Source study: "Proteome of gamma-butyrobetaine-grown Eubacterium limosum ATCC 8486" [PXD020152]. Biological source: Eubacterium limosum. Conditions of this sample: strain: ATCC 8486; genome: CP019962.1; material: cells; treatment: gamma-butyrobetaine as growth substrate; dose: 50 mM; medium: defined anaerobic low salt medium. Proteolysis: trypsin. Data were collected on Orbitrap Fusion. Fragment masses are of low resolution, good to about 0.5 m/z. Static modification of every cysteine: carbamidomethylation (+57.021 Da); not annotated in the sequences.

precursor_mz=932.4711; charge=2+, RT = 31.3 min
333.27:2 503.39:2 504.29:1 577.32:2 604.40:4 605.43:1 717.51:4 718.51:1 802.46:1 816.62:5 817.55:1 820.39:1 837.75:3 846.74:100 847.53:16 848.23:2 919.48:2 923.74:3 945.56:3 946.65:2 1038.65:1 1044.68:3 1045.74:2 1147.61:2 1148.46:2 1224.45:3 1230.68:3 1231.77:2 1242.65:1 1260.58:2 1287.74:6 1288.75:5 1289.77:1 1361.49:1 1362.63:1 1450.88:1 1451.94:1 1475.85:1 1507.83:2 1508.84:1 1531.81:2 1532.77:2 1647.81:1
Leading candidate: TAPSGYGGEVEVLTGIDAK [firm]
Modified residues: none; Chemical formula: C81H130N20O30; Explained intensity: 80%; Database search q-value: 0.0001; Protein: Ion-translocating oxidoreductase complex subunit G (rnfG, A0ABT5UPW6); Taxon: Eubacterium limosum; Neutral mass: 1862.928 Da; Order not fixed by the main ion series: T1-A2, P3-Y6, G8-E9, T14-I16, D17-K19
Annotation: y17++ (846.74), y13 (1287.74), y8 (816.62), y13 isotope (1288.75), y7 (717.51), y6 (604.40), y9 (945.56), y12 (1230.68), precursor-H2O++ (923.74), y10 (1044.68), b13 (1260.58), b12 (1147.61), b16 (1531.81), b16 isotope (1532.77), b6 (577.32), y9 isotope (946.65), b10 (919.48), y3 (333.27), y10 isotope (1045.74), b12 isotope (1148.46), y12 isotope (1231.77), y8 isotope (817.55), y7 isotope (718.51), b9 (820.39), y6 isotope (605.43), b13-H2O (1242.65)